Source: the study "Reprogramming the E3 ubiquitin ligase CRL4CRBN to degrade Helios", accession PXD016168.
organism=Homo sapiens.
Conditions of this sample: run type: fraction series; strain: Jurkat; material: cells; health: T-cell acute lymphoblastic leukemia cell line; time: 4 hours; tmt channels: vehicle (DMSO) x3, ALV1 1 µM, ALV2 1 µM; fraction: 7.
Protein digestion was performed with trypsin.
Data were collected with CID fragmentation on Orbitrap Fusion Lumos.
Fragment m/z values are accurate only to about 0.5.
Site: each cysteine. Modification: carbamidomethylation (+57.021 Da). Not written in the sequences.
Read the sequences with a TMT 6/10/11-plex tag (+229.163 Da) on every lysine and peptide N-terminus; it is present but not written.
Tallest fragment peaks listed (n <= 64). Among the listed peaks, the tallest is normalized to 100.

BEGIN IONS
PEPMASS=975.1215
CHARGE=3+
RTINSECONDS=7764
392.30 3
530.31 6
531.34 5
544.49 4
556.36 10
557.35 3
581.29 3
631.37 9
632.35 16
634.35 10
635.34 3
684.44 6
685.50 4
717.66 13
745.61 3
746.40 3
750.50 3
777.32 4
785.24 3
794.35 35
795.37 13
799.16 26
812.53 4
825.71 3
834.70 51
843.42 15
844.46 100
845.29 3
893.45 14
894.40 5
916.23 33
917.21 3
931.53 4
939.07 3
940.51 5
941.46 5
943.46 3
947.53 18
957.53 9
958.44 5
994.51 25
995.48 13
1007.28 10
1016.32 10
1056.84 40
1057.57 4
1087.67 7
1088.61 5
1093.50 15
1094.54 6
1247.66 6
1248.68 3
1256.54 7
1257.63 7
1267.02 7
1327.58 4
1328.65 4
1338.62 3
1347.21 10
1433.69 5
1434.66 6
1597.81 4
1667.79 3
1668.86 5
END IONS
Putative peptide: NIVQQQFCGEYAYVTVCNQCGR
Certainty: very strong
Mods: only the fixed ones; Elemental formula: C121[13C]4H192N35[15N]O39S3; Calculated mass: 2922.3414 Da; Explained intensity: 59%; Bonds covered: 15 of 21; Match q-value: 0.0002; Protein match: Ubiquitin carboxyl-terminal hydrolase 48 (USP48, Q86UV5); Residues: 207-228; Protein's organism: Homo sapiens; Residues whose order the peaks leave open: N1-V3, G9-E10, N18-Q19, C20-R22
Peak assignments:
392.30: y3+
634.35: y5+
794.35: y6+
893.45: y7+
994.51: y8+
1093.50: y9+
1256.54: y10+
1327.58: y11+
556.36: b3+
684.44: b4+
812.53: b5+
940.51: b6+
1087.67: b7+
1247.66: b8+
1433.69: b10+
717.66: b10++
799.16: b11++
1667.79: b12+
834.70: b12++
916.23: b13++
1016.32: b15++
777.32: y6-NH3+
1007.28: b15-H2O++
1056.84: y17++ or b16-H2O++
557.35: b3+ M+1
635.34: y5+ M+1
795.37: y6+ M+1
894.40: y7+ M+1
995.48: y8+ M+1
1088.61: b7+ M+1
1094.54: y9+ M+1
1248.68: b8+ M+1